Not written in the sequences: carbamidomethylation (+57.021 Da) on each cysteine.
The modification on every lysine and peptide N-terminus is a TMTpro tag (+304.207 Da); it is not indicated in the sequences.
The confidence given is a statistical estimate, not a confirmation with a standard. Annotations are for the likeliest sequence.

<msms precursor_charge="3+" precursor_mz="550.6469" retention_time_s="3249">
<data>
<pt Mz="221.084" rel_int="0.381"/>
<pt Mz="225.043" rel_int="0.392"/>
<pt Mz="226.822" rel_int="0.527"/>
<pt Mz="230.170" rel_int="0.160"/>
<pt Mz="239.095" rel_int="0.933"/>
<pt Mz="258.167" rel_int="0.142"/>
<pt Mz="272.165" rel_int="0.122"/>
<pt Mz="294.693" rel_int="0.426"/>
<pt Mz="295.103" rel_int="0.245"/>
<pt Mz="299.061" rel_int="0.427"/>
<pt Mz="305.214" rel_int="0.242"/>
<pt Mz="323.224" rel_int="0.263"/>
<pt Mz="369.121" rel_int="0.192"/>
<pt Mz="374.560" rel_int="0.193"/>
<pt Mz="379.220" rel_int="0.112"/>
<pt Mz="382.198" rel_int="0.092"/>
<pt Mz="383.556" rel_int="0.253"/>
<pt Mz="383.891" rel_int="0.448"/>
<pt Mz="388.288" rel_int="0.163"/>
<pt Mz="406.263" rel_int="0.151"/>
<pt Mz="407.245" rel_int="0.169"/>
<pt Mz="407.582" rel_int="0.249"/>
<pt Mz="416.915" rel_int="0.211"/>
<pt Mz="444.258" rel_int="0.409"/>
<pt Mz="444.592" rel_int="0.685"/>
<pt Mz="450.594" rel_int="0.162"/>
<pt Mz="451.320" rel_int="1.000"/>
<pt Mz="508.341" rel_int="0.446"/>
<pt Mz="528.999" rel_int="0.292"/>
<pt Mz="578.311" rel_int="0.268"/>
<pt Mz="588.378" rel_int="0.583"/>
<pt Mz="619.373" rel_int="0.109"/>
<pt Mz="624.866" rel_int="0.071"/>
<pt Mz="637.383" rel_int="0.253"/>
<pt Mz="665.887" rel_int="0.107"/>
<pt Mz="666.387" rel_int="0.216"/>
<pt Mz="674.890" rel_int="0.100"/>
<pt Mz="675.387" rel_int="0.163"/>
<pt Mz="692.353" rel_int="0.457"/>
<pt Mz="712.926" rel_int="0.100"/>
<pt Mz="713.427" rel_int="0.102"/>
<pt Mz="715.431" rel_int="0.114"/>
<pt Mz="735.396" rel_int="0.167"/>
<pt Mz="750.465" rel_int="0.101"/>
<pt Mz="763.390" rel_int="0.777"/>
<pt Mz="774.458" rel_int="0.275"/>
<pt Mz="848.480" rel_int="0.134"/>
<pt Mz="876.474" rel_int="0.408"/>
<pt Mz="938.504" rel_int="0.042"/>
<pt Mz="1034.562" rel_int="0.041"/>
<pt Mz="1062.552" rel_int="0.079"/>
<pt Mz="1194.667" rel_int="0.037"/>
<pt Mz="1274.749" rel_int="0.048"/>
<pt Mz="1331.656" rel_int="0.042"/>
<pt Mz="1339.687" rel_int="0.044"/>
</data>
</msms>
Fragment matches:
451.320	y1 +K
588.378	y2 +H
294.693	y2^2
774.458	y3 +W
578.311	b3 +GTD
692.353	b4 +N
763.390	b5 +A
876.474	b6 +L
1062.552	b7 +W
379.220	y3-17^2
735.396	a5
848.480	a6
1034.562	a7
305.214	cleaved tag
Candidates, best first:
* GTDNALWHK [98%]
Molecular formula: C62[13C]14H118N16[15N]4O20
Share of listed intensity explained: 35%
Bonds covered: 6 of 8
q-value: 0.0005
Precursor neutral mass: 1648.919 Da

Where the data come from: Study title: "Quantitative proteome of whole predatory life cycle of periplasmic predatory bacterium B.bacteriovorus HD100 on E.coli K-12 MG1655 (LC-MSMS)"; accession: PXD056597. Sample: Bdellovibrio bacteriovorus HD100. Recorded for this sample: strain: HD100 and K-12 MG1655; material: cell pellet; genotype: wild type; medium: Ca/HEPES buffer. The peptides come from proteins digested with trypsin. Instrument for these spectra: Orbitrap Fusion Lumos.